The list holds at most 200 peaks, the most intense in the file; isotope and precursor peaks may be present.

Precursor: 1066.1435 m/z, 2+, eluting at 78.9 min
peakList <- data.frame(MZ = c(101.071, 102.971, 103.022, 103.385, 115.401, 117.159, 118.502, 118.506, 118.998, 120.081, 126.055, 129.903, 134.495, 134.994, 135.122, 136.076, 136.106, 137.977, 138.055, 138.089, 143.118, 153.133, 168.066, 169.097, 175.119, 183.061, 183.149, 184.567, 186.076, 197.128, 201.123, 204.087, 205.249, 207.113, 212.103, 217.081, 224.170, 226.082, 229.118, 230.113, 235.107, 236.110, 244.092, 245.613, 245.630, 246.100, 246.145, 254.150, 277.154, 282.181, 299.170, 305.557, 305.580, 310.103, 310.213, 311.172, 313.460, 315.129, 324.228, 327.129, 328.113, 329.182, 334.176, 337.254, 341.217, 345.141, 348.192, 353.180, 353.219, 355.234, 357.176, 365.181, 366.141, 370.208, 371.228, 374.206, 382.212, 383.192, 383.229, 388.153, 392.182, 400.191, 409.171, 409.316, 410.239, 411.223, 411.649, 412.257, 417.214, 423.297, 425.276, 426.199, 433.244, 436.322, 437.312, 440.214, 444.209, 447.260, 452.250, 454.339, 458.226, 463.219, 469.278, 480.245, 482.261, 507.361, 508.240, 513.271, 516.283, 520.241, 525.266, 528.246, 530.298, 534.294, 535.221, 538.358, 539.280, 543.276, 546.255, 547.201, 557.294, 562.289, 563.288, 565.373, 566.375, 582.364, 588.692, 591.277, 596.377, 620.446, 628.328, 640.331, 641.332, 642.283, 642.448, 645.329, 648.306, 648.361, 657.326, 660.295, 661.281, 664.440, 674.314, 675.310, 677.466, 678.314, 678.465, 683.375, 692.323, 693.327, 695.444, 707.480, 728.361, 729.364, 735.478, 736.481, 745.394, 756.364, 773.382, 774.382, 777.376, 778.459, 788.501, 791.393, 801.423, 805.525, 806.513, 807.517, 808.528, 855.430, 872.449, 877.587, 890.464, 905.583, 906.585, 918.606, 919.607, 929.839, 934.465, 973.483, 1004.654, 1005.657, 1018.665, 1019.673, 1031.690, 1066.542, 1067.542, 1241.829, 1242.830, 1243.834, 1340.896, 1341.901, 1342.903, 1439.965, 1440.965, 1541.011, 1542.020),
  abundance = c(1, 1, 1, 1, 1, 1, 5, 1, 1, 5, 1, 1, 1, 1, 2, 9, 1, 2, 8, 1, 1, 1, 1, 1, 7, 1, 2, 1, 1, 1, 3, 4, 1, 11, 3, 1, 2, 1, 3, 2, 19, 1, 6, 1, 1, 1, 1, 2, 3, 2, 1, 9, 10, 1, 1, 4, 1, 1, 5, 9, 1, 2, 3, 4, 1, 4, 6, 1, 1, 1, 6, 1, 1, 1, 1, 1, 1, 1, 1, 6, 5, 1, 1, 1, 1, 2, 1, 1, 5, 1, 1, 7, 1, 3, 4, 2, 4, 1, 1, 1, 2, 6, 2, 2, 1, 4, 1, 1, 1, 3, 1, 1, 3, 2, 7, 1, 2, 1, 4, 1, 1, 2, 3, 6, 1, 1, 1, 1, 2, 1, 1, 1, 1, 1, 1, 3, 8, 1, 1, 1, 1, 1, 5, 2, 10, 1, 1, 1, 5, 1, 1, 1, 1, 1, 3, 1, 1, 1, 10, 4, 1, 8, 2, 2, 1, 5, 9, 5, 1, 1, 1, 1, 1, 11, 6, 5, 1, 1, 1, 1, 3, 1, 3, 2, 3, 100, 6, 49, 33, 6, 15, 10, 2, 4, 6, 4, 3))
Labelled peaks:
153.13 y_1+
224.17 y_2+
337.25 y_3+
436.32 y_4+
507.36 y_5+
620.45 y_6+
677.47 y_7+
805.53 y_8+
918.61 y_9+
1031.69 y_10+
1241.83 y_12+
1340.90 y_13+
1439.97 y_14+
1541.01 y_15+
235.11 b_2+
348.19 b_3+
463.22 b_4+
591.28 b_5+
692.32 b_6+
791.39 b_7+
890.46 b_8+
135.12 y_1-H2O+
136.11 y_1-NH3+
788.50 y_8-NH3+
674.31 b_6-H2O+
773.38 b_7-H2O+
872.45 b_8-H2O+
207.11 a_2+
563.29 a_5+
197.13 int VP
201.12 int TV
212.10 int QT-H2O
229.12 int LD
230.11 int QT
244.09 int DQ
277.15 int YL
299.17 int LQG
310.21 int VPI
311.17 int QTV-H2O
324.23 int PIL
327.13 int DQT-H2O
329.18 int QTV
341.22 int GLAV
345.14 int DQT
355.23 int LLQ
357.18 int LDQ
370.21 int QGLA
392.18 int YLD
412.26 int LLQG
423.30 int VPIL
437.31 int PILL
444.21 int DQTV
458.23 int LDQT
520.24 int YLDQ
565.37 int PILLQ
101.07 imm Q
136.08 imm Y
236.11 b_2+ M+1
566.38 int PILLQ M+1
675.31 b_6-H2O+ M+1
678.47 y_7+ M+1
693.33 b_6+ M+1
774.38 b_7-H2O+ M+1
919.61 y_9+ M+1
1242.83 y_12+ M+1
1243.83 y_12+ M+2
1341.90 y_13+ M+1
1342.90 y_13+ M+2
1440.97 y_14+ M+1
1542.02 y_15+ M+1
Suggested sequence: AYLDQTVVPILLQGLAVLAK(+6)
Certainty: 99%
Precursor mass error: -1.6 ppm; Backbone bonds with an ion: 17 of 19; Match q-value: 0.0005; Measured neutral mass: 2130.272 Da

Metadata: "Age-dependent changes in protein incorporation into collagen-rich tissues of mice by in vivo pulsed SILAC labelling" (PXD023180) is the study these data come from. organism=Mus musculus. Bone/cartilage: DTT/IAA, 4 M GuHCl, trypsin; plasma and cryomilled skin: urea/SDS extraction, methanol/chloroform precipitation, trypsin; C18 SPE. Nano-LC (50 cm EASY-Spray, 60 min gradient) on Orbitrap Fusion Lumos or Q Exactive HF. The sample: treatment: pulsed SILAC heavy lysine diet. The digestion used trypsin. Tandem mass spectra were obtained by HCD.